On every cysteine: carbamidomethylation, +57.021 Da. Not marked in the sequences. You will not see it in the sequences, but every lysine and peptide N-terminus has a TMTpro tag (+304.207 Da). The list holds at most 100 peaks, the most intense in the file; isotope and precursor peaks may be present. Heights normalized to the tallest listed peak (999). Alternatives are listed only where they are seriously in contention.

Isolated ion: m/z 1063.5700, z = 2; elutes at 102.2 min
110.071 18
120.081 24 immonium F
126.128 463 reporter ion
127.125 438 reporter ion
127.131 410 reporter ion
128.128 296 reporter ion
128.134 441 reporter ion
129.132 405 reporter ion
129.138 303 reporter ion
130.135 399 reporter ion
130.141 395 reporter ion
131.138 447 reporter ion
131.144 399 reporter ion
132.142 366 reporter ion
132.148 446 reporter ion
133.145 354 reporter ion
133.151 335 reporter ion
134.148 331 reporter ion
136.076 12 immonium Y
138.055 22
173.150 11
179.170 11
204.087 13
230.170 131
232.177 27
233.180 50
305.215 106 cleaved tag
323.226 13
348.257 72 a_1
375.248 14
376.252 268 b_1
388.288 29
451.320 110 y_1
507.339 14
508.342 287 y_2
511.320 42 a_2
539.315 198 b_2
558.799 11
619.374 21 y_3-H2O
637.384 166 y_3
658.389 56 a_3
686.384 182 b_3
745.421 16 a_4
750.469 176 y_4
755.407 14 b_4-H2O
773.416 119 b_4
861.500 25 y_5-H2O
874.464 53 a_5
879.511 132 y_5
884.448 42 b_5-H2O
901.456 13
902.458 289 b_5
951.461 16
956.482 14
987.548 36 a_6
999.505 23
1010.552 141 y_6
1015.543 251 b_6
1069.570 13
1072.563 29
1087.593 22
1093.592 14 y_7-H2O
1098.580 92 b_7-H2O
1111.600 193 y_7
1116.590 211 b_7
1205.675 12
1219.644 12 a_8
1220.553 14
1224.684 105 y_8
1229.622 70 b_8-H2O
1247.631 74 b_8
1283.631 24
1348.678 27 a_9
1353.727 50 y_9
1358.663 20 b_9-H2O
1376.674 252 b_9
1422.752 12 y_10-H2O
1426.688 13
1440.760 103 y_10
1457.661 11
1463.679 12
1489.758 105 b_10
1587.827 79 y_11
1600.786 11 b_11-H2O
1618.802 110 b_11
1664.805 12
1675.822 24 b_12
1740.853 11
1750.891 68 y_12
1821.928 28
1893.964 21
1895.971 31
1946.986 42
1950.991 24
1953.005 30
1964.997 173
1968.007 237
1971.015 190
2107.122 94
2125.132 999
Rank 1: AYFSELTMELEGK - firm, 99%
Molecular formula: C84[13C]14H154N16[15N]4O29S | Monoisotopic mass: 2125.1262 Da | Error: -0.4 ppm | Cleavages seen: 12 of 12 | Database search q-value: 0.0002 | Residues whose order the peaks leave open: none

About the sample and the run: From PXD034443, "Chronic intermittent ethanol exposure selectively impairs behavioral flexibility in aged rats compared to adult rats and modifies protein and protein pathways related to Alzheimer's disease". The origin of the sample is Rattus norvegicus. Conditions of this sample: material: hippocampus; time: young adult (8 weeks old at start); tmt mix: ethanol gavage and water gavage rats; fraction: 3. Proteolysis was carried out with trypsin. The mass spectrometer was Q Exactive HF.